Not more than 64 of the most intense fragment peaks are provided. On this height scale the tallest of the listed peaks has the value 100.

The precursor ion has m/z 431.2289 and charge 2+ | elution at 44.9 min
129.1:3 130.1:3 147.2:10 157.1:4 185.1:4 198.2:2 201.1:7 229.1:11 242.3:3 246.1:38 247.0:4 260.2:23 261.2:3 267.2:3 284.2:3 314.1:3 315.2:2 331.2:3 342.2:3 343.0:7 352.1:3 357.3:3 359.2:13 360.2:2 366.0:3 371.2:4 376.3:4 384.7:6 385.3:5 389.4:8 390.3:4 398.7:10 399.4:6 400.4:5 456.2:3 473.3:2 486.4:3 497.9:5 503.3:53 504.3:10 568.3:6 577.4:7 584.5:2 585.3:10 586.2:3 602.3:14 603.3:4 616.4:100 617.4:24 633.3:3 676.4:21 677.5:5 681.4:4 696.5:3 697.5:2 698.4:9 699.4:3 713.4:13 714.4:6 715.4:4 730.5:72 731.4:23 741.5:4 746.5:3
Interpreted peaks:
147.2  y1 +K
260.2  y2 +I
389.4  y3 +E
503.3  y4 +N
616.4  y5 +I
730.5  y6 +N
246.1  b2 +MN
359.2  b3 +I
473.3  b4 +N
602.3  b5 +E
715.4  b6 +I
129.1  y1-18
371.2  y3-18
713.4  y6-17
229.1  b2-17
342.2  b3-17
456.2  b4-17
585.3  b5-17
698.4  b6-17
331.2  a3
360.2  b3 13C
504.3  y4 13C
586.2  b5-17 13C
603.3  b5 13C
617.4  y5 13C
699.4  b6-17 13C
714.4  y6-17 13C
731.4  y6 13C
Plausible peptides:
#1 MNINEIK [99%]
Mass error: +0.8 ppm
Share of listed intensity explained: 74%
Cleavages seen: 6 of 6
Source protein: ATP synthase gamma chain (mhp480, Q600H5)
Location: 1-7
Protein's organism: Mesomycoplasma hyopneumoniae
Measured neutral mass: 860.443 Da
Residues the ladder does not order: none

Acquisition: The study's record names Mesomycoplasma hyopneumoniae 232 and Mycoplasma feriruminatoris. Conditions of this sample: strain: 232; material: cells; medium: Hayflick medium without glucose with 0.5% sodium pyruvate; time: 48 h growth. Protein cleavage by trypsin. Fragmentation: CID; instrument: LTQ Orbitrap Velos. Fragments were measured at unit resolution, so match them within 0.5 m/z.